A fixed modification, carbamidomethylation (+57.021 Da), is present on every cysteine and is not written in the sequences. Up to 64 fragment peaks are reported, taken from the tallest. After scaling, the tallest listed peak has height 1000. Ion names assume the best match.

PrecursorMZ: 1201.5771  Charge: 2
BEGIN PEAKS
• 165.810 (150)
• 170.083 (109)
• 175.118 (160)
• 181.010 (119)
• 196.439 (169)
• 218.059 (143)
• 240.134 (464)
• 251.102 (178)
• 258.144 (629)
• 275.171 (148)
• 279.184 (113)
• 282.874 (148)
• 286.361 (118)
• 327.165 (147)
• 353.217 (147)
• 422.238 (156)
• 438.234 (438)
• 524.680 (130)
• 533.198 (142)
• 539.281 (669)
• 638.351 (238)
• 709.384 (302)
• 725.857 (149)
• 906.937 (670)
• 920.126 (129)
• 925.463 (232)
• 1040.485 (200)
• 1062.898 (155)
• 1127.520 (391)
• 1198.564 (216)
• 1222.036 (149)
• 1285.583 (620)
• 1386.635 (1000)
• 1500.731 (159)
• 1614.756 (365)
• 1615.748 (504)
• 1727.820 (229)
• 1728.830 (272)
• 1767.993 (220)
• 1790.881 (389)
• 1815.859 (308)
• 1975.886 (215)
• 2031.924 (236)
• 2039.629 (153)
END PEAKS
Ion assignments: 218.059 = internal-GC, 240.134 = b3-H2O+, 258.144 = b3+, 275.171 = y2+, 353.217 = b4-H2O+, 438.234 = y3+, 539.281 = y4+, 638.351 = y5+, 709.384 = y6+, 925.463 = y8+, 1040.485 = y9+, 1127.520 = y10+, 1198.564 = y11+, 1285.583 = y12+, 1386.635 = y13+, 1614.756 = y15+, 1615.748 = y15+ isotope, 1727.820 = y16+, 1728.830 = y16+ isotope, 2031.924 = y19+
First choice: GSLLGCSIDITSASDSEAVTYQK (99%)
Calculated mass: 2401.1319 Da; Cleavages seen: 15 of 22; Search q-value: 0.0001; Source protein: Calpain-2 catalytic subunit (LOC115597147, A0A671YMV5); Protein's organism: Sparus aurata; Order not shown by the fragments: G1-L3, G5-S7, D9-I10, S16-E17, Q22-K23

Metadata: Source species: Sparus aurata. Proteins were subjected to digestion with trypsin. MS instrument: Q Exactive.